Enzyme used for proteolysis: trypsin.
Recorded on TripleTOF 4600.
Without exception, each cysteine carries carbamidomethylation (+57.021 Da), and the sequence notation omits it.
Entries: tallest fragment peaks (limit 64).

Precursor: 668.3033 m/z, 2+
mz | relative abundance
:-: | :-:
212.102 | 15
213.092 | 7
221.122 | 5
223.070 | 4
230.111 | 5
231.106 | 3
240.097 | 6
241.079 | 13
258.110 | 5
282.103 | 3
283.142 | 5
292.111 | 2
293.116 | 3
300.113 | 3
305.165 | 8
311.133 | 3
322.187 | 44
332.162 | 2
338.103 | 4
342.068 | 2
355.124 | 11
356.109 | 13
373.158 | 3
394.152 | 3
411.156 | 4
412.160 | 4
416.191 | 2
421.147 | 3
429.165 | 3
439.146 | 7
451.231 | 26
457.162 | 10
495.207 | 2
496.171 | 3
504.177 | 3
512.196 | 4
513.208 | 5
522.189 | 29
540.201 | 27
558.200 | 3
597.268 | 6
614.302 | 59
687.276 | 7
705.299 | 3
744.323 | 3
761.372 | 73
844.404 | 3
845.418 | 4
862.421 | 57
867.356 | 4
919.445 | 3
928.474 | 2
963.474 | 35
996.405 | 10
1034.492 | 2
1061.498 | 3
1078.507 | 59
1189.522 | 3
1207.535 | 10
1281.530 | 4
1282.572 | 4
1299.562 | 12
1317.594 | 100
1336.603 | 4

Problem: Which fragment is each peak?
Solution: y2 +FR = 322.187, y3 +E = 451.231, y4 +Y = 614.302, y5 +F = 761.372, y6 +T = 862.421, y7 +T = 963.474, y8 +D = 1078.507, y9 +E = 1207.535, b2 +QE = 258.110, y2-NH3 = 305.165, y4-NH3 = 597.268, y5-NH3 = 744.323, y6-H2O = 844.404, y9-H2O = 1189.522, b2-H2O = 240.097, b2-NH3 = 241.079, b3-H2O = 355.124, b3-NH3 = 356.109, b4-NH3 = 457.162, b5-NH3 = 558.200, b7-H2O = 867.356, b8-H2O = 996.405, a2 = 230.111, internal YE = 293.116

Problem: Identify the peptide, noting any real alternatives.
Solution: QEDTTFYEFR [0.99]

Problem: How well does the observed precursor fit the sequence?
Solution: Using the theoretical m/z of 668.2962, one obtains an error of +10.6 ppm.

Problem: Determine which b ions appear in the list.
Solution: b2.